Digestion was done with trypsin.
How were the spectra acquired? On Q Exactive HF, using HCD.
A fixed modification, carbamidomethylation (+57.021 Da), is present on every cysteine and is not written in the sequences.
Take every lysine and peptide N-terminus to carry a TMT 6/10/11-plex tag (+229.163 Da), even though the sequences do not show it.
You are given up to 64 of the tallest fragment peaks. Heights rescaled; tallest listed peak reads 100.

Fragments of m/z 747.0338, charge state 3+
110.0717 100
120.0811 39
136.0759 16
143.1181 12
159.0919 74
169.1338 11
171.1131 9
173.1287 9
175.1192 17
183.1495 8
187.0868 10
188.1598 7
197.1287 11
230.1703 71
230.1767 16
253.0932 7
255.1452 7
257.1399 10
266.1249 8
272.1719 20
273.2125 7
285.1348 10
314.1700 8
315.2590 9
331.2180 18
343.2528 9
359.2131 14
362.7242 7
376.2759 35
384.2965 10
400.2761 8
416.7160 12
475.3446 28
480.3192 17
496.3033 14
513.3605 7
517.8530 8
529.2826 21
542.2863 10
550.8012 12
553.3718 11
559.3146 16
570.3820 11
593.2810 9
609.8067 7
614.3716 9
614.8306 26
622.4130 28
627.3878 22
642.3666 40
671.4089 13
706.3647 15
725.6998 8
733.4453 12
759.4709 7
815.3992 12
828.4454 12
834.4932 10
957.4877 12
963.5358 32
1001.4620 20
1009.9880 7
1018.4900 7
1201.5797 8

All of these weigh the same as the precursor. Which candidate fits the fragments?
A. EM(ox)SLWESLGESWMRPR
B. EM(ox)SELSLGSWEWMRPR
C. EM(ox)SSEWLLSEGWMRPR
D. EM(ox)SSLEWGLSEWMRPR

EM(ox)SLWESLGESWMRPR, choice A.

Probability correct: 99%
Fragment ions: y1 = 175.12 | y2 = 272.17 | y4 = 559.31 | y6²⁺ = 416.72 | y8 = 1018.49 | y10²⁺ = 609.81 | b1 = 359.21 | b3 = 593.28 | b4 = 706.36 | y2-NH3 = 255.15 | y4-NH3 = 542.29 | y6-NH3 = 815.40 | y8-NH3 = 1001.46 | y10-NH3 = 1201.58 | b3-CH4SO = 529.28 | b4-CH4SO = 642.37 | b5-CH4SO = 828.45 | b6-CH4SO = 957.49 | a1 = 331.22 | parent-CH4SO³⁺ = 725.70 | imm W = 159.09 | whole tag = 230.17